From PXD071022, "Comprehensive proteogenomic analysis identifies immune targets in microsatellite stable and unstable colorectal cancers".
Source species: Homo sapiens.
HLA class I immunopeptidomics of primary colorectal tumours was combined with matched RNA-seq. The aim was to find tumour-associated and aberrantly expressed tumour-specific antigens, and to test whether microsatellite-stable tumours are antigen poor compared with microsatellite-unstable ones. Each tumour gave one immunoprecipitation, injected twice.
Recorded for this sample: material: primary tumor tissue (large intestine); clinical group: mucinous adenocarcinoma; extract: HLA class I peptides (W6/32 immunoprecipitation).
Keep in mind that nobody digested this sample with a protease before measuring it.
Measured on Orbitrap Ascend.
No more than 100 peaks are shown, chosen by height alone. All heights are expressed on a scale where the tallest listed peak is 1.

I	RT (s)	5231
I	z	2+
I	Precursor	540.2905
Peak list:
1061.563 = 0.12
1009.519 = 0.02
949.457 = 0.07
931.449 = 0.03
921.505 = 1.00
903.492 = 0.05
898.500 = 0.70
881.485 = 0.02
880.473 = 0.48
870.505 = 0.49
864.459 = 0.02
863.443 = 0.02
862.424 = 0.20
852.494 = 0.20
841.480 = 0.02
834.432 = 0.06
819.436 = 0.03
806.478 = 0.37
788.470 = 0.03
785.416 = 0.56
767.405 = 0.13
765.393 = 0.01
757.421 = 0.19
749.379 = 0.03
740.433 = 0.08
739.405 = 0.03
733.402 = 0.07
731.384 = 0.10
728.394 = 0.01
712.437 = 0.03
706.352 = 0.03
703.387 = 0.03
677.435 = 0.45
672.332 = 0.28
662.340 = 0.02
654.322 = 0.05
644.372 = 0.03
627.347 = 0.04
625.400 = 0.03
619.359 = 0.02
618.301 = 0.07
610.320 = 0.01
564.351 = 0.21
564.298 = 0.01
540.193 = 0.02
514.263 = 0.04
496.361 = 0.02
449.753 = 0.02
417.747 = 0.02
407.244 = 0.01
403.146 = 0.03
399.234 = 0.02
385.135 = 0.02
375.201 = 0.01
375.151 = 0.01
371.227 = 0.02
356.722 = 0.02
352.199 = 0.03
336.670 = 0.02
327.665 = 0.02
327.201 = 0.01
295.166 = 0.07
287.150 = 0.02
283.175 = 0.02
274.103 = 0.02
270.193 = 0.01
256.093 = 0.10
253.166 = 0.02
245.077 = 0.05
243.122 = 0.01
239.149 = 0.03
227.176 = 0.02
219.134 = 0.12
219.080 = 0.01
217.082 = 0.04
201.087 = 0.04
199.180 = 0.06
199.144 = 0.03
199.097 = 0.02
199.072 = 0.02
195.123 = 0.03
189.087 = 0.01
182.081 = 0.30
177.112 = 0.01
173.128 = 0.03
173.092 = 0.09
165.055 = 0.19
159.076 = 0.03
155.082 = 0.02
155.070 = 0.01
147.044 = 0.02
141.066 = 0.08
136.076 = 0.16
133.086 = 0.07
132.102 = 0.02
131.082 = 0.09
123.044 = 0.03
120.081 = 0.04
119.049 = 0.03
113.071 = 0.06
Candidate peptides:
1. GTDELRLLY 99%
Monoisotopic mass: 1078.5659 Da | Matched intensity: 65% | Bond coverage: 7 of 8 | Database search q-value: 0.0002 | Protein match: Ribosomal biogenesis protein LAS1L (LAS1L, Q9Y4W2) | Observed mass: 1078.566 Da | Residues whose order the peaks leave open: G1-T2
Annotated peaks:
m/z 182.08: y1
m/z 295.17: y2
m/z 564.35: y4
m/z 677.44: y5
m/z 806.48: y6
m/z 921.51: y7
m/z 159.08: b2
m/z 274.10: b3
m/z 403.15: b4
m/z 672.33: b6
m/z 336.67: b6^2
m/z 785.42: b7
m/z 898.50: b8
m/z 449.75: b8^2
m/z 788.47: y6-H2O
m/z 903.49: y7-H2O
m/z 141.07: b2-H2O
m/z 256.09: b3-H2O
m/z 385.14: b4-H2O
m/z 654.32: b6-H2O
m/z 327.67: b6-H2O^2
m/z 767.41: b7-H2O
m/z 131.08: a2
m/z 375.15: a4
m/z 757.42: a7
m/z 870.51: a8
m/z 189.09: internal TD-CO
m/z 199.07: internal TD-H2O
m/z 199.18: internal LL-CO
m/z 217.08: internal TD
m/z 227.18: internal LL
m/z 245.08: internal DE
m/z 270.19: internal LR
m/z 399.23: internal ELR
m/z 496.36: internal LRLL
m/z 514.26: internal DELR
m/z 136.08: imm Y